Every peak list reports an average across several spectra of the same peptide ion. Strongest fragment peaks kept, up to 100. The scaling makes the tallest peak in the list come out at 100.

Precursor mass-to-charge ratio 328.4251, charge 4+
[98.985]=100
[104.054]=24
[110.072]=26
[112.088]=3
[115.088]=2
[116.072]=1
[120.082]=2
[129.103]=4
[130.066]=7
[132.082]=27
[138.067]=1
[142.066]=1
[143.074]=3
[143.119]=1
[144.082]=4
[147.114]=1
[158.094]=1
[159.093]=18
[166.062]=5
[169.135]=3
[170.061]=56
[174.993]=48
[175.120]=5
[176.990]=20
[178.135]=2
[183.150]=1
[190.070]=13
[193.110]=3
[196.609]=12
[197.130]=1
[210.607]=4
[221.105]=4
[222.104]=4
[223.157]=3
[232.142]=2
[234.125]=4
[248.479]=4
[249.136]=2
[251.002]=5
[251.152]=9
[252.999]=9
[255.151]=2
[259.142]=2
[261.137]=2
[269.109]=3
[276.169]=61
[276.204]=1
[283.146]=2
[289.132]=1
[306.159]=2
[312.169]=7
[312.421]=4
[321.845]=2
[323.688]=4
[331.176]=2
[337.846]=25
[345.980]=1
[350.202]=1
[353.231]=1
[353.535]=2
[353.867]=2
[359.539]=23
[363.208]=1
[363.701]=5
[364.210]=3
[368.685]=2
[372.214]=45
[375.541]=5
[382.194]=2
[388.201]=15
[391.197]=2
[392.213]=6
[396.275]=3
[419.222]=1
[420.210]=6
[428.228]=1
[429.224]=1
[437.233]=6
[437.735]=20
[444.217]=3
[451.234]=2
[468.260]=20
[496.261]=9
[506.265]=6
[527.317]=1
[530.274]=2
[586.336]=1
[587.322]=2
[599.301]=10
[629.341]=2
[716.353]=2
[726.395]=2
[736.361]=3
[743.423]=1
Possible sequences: {"WLHMPVRDTR": "99%"}
Modifications: none; Elemental formula: C58H91N19O14S; Intensity explained: 38%; Bond coverage: 8 of 9; Protein match: DNA mismatch repair protein MutS (mutS, P23909); Residues: 310-319; Protein's organism: Escherichia coli; Order not fixed by the main ion series: V6-R7
Matched peaks:
- y2, 276.169
- y6(2+), 372.214
- imm H, 110.072
- y8(3+), 337.846
- imm M, 104.054
- internal PVRD, 468.260
- y7(2+), 437.735
- imm W, 159.093
- b3, 437.233
- y8(2+), 506.265
- y1, 175.120
- y6-NH3(2+), 363.701
- y9(3+), 375.541
- y6(3+), 248.479
- y5(2+), 323.688
- imm R-NH3, 112.088
- y4-NH3, 530.274
- y5-NH3, 629.341
- y6-NH3, 726.395
- y3, 391.197
- y2-NH3, 259.142
- internal LHM, 382.194
- internal PVR, 353.231
- b3-H2O, 419.222
- y6-H2O(2+), 363.208
- y7-NH3(2+), 429.224
- y1-NH3, 158.094
- y6, 743.423

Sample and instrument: Organism: Escherichia coli. Fragmentation method: HCD.